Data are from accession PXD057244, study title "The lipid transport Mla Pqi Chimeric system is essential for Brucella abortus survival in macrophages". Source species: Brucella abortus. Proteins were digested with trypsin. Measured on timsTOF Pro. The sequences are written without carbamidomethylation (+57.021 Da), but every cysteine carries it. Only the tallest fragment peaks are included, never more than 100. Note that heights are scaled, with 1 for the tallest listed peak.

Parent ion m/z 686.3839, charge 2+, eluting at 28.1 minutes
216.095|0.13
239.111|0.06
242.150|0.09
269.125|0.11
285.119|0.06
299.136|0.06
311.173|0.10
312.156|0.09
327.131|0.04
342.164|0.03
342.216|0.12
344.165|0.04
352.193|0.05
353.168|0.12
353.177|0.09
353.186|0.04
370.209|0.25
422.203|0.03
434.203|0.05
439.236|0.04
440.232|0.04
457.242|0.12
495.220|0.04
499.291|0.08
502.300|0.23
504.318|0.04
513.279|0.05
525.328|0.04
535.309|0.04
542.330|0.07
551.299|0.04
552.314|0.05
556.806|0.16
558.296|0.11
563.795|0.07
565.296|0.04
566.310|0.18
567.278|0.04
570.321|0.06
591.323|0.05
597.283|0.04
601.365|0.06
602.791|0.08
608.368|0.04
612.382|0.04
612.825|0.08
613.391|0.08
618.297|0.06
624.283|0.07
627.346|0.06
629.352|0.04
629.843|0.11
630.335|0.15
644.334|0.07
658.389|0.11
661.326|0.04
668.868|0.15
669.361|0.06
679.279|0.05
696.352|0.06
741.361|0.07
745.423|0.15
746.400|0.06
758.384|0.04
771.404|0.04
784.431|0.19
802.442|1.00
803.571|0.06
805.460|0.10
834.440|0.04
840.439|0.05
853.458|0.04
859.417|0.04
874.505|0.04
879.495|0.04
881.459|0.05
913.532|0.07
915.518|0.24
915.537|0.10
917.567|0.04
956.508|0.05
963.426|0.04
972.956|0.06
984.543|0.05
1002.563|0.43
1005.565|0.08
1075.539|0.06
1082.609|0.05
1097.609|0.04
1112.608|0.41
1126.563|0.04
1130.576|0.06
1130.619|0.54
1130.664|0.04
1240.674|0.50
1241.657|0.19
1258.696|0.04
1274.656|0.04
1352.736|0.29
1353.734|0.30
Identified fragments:
242.150 b2
342.216 a3
352.193 b3-H2O
353.186 b3-NH3
370.209 b3
439.236 b4-H2O
457.242 b4
502.300 y4
542.330 a5
552.314 b5-H2O
556.806 y11-H2O++
570.321 b5
601.365 y5
627.346 b6
629.843 y12++
658.389 y6
745.423 y7
771.404 b8
784.431 y8-H2O
802.442 y8
853.458 b9-NH3
915.518 y9
984.543 y10-H2O
1002.563 y10
1082.609 b11
1112.608 y11-H2O
1130.619 y11
1240.674 y12-H2O
1241.657 y12-NH3
1258.696 y12
Interpretation: IQQSLGSGVIVDR [firm]
Chemical formula: C58H102N18O20; Calculated monoisotopic mass: 1370.7518 Da; Precursor mass error: +1.1 ppm; Backbone bonds with an ion: 10 of 12; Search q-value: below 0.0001; Precursor neutral mass: 1370.753 Da; Residues whose order the peaks leave open: I10-V11, D12-R13